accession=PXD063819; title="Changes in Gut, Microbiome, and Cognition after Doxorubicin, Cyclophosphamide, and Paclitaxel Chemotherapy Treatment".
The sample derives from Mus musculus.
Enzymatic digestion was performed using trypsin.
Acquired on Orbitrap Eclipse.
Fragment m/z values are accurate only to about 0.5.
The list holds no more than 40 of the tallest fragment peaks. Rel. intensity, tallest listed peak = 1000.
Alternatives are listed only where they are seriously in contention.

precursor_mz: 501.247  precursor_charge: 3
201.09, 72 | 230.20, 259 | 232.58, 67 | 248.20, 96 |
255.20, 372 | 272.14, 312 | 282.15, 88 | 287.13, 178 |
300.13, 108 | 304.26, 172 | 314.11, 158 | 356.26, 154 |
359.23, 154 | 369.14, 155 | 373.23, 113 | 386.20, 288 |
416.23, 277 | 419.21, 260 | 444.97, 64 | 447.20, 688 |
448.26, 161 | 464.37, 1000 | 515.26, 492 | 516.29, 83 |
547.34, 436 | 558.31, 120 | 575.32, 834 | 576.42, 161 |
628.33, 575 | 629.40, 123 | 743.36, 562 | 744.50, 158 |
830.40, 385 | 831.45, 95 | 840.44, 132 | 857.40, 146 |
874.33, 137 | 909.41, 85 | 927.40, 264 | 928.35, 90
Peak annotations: y2 (272.14); b1 (287.13); y3-NH3 (369.14); y3 (386.20); a2 (419.21); b2 (447.20); b2 isotope (448.26); y8²⁺ (464.37); y4 (515.26); y4 isotope (516.29); a3 (547.34); b3 (575.32); b3 isotope (576.42); y5 (628.33); y5 isotope (629.40); y6 (743.36); y6 isotope (744.50); y7 (830.40); y7 isotope (831.45); b6-NH3 (857.40); b6 (874.33); y8-H2O (909.41); y8 (927.40); y8 isotope (928.35)
Suggested sequence: [TMT6plex]-GC[Carbamidomethyl]QPSDIENPR
Est. probability: 0.99
Chemical formula: C58[13C]4H101N18[15N]O22S
Theoretical neutral mass: 1500.7194 Da
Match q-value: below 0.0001
Protein match: Integrin beta-1 (Itgb1, P09055)
Residues: 74-84
Observed mass: 1500.719 Da